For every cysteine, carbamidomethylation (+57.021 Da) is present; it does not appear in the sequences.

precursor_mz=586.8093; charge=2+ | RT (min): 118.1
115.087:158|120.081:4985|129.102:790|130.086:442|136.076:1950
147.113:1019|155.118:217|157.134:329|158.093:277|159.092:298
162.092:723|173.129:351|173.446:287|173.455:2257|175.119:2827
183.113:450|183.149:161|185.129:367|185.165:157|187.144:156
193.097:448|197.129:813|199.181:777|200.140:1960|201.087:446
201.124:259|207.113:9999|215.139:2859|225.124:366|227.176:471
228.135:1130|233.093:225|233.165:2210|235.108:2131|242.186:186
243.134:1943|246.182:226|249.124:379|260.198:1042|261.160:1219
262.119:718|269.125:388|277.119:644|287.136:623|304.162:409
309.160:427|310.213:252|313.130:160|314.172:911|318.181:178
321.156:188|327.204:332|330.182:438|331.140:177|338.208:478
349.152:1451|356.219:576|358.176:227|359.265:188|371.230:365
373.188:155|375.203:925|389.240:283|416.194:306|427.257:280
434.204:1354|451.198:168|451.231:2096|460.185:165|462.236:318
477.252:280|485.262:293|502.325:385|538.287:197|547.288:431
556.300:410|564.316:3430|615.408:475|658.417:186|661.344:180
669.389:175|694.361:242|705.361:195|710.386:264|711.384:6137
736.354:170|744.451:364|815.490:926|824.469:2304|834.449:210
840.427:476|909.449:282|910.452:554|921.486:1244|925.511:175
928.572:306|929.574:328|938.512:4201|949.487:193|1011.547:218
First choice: SFNLFIFER
ID confidence: near certain
Other candidates: nothing close
Chemical formula: C57H81N13O14
Calculated mass: 1171.6026 Da
Matched intensity: 62%
Cleavages seen: 7 of 8
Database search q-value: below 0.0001
Taxon: Fusobacterium nucleatum
Observed mass: 1171.604 Da
Ions assigned: y1 at 175.119; y2 at 304.162; y3 at 451.231; y4 at 564.316; y5 at 711.384; y6 at 824.469; y7 at 938.512; b2 at 235.108; b3 at 349.152; b4 at 462.236; y1-17 at 158.093; y2-17 at 287.136; y3-17 at 434.204; y4-17 at 547.288; y5-17 at 694.361; y7-17 at 921.486; b3-18 at 331.140; b6-17 at 705.361; a2 at 207.113; a3 at 321.156; int(NL-28) at 200.140; int(NL) at 228.135; int(LF-28) at 233.165; int(FE-28) at 249.124; int(LF) at 261.160; int(FN) at 262.119; int(FE) at 277.119; int(FNL) at 375.203; imm F at 120.081
Looks chimeric with: ELIAELLEIK, charge 2, m/z 585.85; its peaks: y1 at 147.113; b2 at 243.134; y2 at 260.198; b3 at 356.219; y3 at 389.240; b4 at 427.257; y4 at 502.325; b5 at 556.300; y5 at 615.408; y6 at 744.451; y7 at 815.490; y8 at 928.572

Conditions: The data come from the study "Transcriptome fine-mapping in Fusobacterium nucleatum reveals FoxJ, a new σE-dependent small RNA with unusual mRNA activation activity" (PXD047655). Organism(s): Fusobacterium nucleatum subsp. nucleatum ATCC 23726. Proteins were subjected to digestion with trypsin. Fragment spectra were generated by HCD and measured on Orbitrap Fusion.